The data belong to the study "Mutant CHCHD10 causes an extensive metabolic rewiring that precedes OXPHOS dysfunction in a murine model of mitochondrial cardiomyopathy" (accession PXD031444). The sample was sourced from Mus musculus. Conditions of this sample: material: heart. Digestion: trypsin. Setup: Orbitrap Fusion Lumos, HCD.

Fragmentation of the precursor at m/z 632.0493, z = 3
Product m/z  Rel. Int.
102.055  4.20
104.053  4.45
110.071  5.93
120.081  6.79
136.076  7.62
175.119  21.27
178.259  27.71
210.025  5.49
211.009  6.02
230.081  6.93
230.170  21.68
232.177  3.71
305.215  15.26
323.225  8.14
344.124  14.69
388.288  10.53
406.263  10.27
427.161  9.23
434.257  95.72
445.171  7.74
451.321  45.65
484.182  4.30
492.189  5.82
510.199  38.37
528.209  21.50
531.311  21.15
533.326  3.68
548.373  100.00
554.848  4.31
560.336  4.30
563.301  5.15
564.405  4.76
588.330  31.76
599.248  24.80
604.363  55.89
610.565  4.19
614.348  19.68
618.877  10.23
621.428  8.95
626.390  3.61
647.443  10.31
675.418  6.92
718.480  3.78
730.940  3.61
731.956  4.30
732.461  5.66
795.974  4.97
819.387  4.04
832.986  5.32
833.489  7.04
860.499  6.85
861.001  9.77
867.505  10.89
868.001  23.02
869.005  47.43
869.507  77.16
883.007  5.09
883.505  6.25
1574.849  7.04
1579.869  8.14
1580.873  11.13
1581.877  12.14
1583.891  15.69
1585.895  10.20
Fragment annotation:
imm E	102.055
y1	175.119
whole tag	305.215
a1	406.263
b1	434.257
b4++	554.848
b2	563.301
b5++	618.877
b6++	675.418
y9++	730.940
b7++	731.956
b7++ 13C	732.461
Sequence: [TMTpro]-EELK[TMTpro]QILQER (0.99)
Modified residues: a TMTpro tag on the N-terminus and a TMTpro tag on K4; Elemental formula: C71[13C]14H146N18[15N]4O25; Precursor error: +4.2 ppm; Matched intensity: 18%; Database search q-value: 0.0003; From protein: Rab-interacting lysosomal protein (Rilp, Q5ND29); Location: 225-234; Protein's organism: Mus musculus; Order not fixed by the main ion series: L3-K4, Q8-E9